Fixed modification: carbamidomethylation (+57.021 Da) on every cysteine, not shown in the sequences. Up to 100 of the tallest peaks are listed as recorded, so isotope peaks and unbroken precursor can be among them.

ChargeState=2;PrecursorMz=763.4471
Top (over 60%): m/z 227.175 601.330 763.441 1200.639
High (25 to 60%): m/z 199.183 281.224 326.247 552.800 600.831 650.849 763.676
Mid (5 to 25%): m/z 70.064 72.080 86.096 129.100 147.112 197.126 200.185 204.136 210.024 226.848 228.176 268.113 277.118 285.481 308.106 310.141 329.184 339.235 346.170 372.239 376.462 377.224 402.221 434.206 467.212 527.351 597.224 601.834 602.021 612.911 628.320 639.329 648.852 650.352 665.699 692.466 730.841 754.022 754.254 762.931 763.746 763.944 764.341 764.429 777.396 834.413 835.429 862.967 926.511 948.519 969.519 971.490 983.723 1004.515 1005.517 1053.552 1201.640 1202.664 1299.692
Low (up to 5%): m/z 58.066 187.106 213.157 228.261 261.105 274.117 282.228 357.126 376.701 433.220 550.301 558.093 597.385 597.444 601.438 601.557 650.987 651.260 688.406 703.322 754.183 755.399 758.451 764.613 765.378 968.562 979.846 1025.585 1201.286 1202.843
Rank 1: LIVPVGISELETAGK (0.99)
Calculated monoisotopic mass: 1524.8763 Da
Cleavages seen: 6 of 14
Organism: Equus caballus
Fragment assignments: 147.112 is y1 +K, 204.136 is y2 +G, 834.413 is y8, 1004.515 is y10 +GI, 1200.639 is y12 +PV, 600.831 is y12++, 1299.692 is y13 +V, 650.352 is y13++, 227.175 is b2 +LI, 326.247 is b3 +V, 692.466 is b7, 129.100 is y1-H2O, 187.106 is y2-NH3, 601.330 is y6-NH3, 199.183 is a2, 763.441 is p++, 197.126 is int VP, 213.157 is int IV, 70.064 is immonium P, 72.080 is immonium V, 86.096 is immonium L/I, 200.185 is a2 isotope, 228.176 is b2 isotope, 763.944 is p++ isotope, 1201.640 is y12 isotope

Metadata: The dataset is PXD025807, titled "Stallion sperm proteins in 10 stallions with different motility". Organism of origin: Equus caballus. Conditions of this sample: material: spermatozoa; method: reversed-phase UHPLC, positive ESI, Q-TOF, auto MS/MS, label-free. Protease used: trypsin. The fragments were produced by CID.